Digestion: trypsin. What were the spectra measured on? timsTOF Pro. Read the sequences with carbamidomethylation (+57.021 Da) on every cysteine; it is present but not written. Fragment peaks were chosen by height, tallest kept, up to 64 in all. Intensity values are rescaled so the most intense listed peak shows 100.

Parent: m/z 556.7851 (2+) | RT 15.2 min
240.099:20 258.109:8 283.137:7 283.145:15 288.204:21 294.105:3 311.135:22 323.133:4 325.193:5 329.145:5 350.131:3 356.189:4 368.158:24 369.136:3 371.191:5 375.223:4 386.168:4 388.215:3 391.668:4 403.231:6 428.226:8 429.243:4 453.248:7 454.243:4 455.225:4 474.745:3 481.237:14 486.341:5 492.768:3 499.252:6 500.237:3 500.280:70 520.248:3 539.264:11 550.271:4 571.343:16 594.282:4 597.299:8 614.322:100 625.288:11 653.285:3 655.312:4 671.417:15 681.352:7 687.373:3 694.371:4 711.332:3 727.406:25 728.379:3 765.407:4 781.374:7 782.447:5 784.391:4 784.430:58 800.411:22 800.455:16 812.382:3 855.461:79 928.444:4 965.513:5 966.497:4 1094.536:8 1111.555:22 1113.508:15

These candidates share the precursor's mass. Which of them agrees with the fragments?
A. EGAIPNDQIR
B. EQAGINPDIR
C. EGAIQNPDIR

Pick B, EQAGINPDIR.

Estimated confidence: firm
Peak annotations: 240.099 (b2-H2O) | 258.109 (b2) | 288.204 (y2) | 311.135 (b3-H2O) | 329.145 (b3) | 368.158 (b4-H2O) | 369.136 (b4-NH3) | 386.168 (b4) | 403.231 (y3) | 481.237 (b5-H2O) | 499.252 (b5) | 500.280 (y4) | 597.299 (y5-NH3) | 614.322 (y5) | 727.406 (y6) | 784.430 (y7) | 855.461 (y8) | 965.513 (y9-H2O) | 966.497 (y9-NH3)